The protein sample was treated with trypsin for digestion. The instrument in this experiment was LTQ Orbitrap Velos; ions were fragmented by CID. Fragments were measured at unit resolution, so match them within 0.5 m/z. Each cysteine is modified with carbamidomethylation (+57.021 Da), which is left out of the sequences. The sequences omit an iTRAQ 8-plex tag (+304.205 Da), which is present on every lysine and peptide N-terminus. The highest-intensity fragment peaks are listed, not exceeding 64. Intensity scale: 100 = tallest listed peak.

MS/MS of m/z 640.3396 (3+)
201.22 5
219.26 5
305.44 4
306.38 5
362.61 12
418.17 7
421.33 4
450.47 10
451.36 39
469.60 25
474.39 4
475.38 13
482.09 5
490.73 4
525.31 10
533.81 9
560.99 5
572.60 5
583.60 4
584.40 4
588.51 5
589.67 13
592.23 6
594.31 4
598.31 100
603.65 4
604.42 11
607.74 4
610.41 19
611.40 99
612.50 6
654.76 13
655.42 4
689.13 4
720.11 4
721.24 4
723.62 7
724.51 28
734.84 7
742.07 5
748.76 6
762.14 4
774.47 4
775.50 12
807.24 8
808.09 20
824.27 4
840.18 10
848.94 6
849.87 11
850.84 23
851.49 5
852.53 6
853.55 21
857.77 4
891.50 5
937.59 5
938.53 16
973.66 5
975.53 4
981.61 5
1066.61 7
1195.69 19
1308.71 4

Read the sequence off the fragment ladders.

In neutral form, the 3+ precursor at m/z 640.3396 has a mass of 1917.997 Da.

Stepping through the y ions from the C-terminus, beginning from water plus a proton (19.018):
y1 451.36: +432.34 = K(+304.21)
y2 611.40: +160.04 = C(+57.02)
y3 724.51: +113.11 = L/I
y4 853.55: +129.04 = E
y5 981.61: +128.06 = Q
Subtracting the last y ion from MH+: 937.39 = residues left unassigned

b series, N-terminal end first, starting from the mass of a proton (1.007):
b2 475.38: +474.37 = maybe A + V, or G + L/I, after taking off the terminal +304.21; order not shown
b3 604.42: +129.04 = E
b5 775.50: +171.08 = maybe G + N; order not shown
b6 938.53: +163.03 = Y
b7 1066.61: +128.08 = Q
b8 1195.69: +129.08 = E
b9 1308.71: +113.02 = L/I
Gap between the last b ion and the whole peptide (MH+, less water): 592.28 = maybe C(+57.02) + K(+304.21); order not shown

The steps fix <gap 474.37>E<gap 171.08>YQELCK, where a mass stands for residues that they leave open. L stands for leucine or isoleucine, which have the same mass.

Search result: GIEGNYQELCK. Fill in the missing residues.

474.37 Da is (+304.21)-GI, whose residues add up to 474.311.
171.08 Da is GN, whose residues add up to 171.064.
The peptide's calculated mass is 1918.008 Da.

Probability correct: 99%
Ion assignments: {"306.38": "y2^2+", "451.36": "y1", "469.60": "b6^2+", "475.38": "b2", "533.81": "b7^2+", "598.31": "b8^2+", "604.42": "b3", "611.40": "y2", "612.50": "y2 iso1", "654.76": "b9^2+", "724.51": "y3", "734.84": "b10^2+", "775.50": "b5", "853.55": "y4", "938.53": "b6", "981.61": "y5", "1066.61": "b7", "1195.69": "b8", "1308.71": "b9"}